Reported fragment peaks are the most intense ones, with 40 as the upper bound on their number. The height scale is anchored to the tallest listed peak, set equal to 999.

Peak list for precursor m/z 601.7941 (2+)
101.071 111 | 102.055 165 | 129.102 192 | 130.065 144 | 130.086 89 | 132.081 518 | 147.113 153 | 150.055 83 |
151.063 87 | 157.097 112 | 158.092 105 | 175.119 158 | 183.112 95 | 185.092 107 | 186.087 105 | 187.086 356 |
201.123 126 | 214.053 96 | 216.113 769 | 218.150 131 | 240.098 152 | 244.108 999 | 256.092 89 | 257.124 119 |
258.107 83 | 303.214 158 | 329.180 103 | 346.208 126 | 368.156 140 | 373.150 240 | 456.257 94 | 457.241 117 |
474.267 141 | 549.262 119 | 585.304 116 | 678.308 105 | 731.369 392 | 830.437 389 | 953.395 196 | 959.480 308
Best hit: GWEVEQQQAK [very strong]
Mods: none
Calculated monoisotopic mass: 1201.5728 Da
Explained intensity: 65%
Backbone bonds with an ion: 7 of 9
Stretches of unproven order: G1-W2, E5-Q6
Identified fragments:
101.071 immonium Q
102.055 immonium E
129.102 y1-H2O
130.086 y1-NH3
147.113 y1
201.123 y2-NH3
216.113 a2
218.150 y2
240.098 EQ-H2O internal
244.108 b2
257.124 QQ internal
258.107 EQ internal
329.180 y3-NH3
346.208 y3
373.150 b3
456.257 y4-H2O
457.241 y4-NH3
474.267 y4
585.304 y5-NH3
731.369 y6
830.437 y7
959.480 y8

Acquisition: The sample material stems from Drosophila melanogaster. Digestion protease: trypsin. MS2 spectra: HCD, acquired on Q Exactive.